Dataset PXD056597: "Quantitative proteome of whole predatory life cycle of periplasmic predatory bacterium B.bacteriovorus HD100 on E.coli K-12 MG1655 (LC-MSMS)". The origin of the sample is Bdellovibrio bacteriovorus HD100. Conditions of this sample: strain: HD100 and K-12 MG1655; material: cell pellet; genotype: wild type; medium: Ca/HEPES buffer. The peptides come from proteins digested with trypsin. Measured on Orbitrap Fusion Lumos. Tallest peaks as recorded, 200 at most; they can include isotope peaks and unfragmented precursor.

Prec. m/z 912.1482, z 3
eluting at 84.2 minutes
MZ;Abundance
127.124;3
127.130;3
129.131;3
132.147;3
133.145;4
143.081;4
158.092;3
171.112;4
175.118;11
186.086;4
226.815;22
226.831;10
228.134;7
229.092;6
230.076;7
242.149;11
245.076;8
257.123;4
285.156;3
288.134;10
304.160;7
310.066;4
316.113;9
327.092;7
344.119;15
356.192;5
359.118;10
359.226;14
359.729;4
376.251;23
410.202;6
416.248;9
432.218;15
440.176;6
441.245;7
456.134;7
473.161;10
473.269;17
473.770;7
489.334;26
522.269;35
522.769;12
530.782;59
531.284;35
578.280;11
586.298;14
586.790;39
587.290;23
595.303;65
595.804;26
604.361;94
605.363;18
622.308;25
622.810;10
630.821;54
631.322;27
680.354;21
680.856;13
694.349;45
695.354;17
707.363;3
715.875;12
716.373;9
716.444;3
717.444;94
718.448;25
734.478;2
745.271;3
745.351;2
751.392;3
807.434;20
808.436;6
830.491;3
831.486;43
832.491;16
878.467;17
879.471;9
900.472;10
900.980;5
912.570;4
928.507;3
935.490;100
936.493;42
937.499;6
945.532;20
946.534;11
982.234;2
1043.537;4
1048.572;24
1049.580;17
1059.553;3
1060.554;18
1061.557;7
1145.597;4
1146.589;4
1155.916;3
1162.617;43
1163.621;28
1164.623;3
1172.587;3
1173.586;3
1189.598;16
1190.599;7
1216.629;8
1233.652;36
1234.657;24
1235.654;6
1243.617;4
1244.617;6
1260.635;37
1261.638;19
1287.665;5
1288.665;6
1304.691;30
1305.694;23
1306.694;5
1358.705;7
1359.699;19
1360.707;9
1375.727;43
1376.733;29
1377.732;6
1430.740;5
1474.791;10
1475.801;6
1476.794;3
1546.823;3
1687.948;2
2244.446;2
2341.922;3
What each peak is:
- 175.118: y1
- 304.160: y2
- 432.218: y3
- 694.349: y5
- 807.434: y6
- 878.467: y7
- 935.490: y8
- 1048.572: y9
- 1162.617: y10
- 1233.652: y11
- 1304.691: y12
- 1375.727: y13
- 1474.791: y14
- 376.251: b1
- 489.334: b2
- 604.361: b3
- 717.444: b4
- 831.486: b5
- 945.532: b6
- 1060.554: b7
- 1189.598: b8
- 1260.635: b9
- 1359.699: b10
- 1430.740: b11
- 158.092: y1-NH3
- 1145.597: y10-NH3
- 1216.629: y11-NH3
- 1287.665: y12-NH3
- 1358.705: y13-NH3
- 928.507: b6-NH3
- 1043.537: b7-NH3
- 1243.617: b9-NH3
- 143.081: int AA
- 171.112: int AV
- 186.086: int AN
- 228.134: int IN
- 229.092: int NN
- 230.076: int ND
- 242.149: int AVA
- 245.076: int DE
- 257.123: int AAN
- 285.156: int NLG
- 316.113: int DEA
- 344.119: int NND
- 356.192: int ANLG
- 359.118: int NDE
- 473.161: int NNDE
- 127.124: reporter ion
- 127.130: reporter ion
- 129.131: reporter ion
- 132.147: reporter ion
- 133.145: reporter ion
- 605.363: b3+i
- 695.354: y5+i
- 718.448: b4+i
- 808.436: y6+i
- 832.491: b5+i
- 879.471: y7+i
- 936.493: y8+i
- 937.499: y8+2i
- 946.534: b6+i
- 1049.580: y9+i
- 1061.557: b7+i
- 1163.621: y10+i
- 1164.623: y10+2i
- 1190.599: b8+i
- 1234.657: y11+i
- 1235.654: y11+2i
- 1244.617: b9-NH3+i
- 1261.638: b9+i
- 1288.665: y12-NH3+i
- 1305.694: y12+i
- 1306.694: y12+2i
- 1360.707: b10+i
- 1376.733: y13+i
- 1377.732: y13+2i
- 1475.801: y14+i
- 1476.794: y14+2i
Potential peptides:
- [+304.2071]-ALDINNDEAVAAANLGAIYVQER [secure, 99%]
Chemical formula: C112[13C]7H193N31[15N]2O40
Monoisotopic mass: 2733.4258 Da
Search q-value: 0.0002
Taxon: Bdellovibrio bacteriovorus
Neutral mass: 2733.423 Da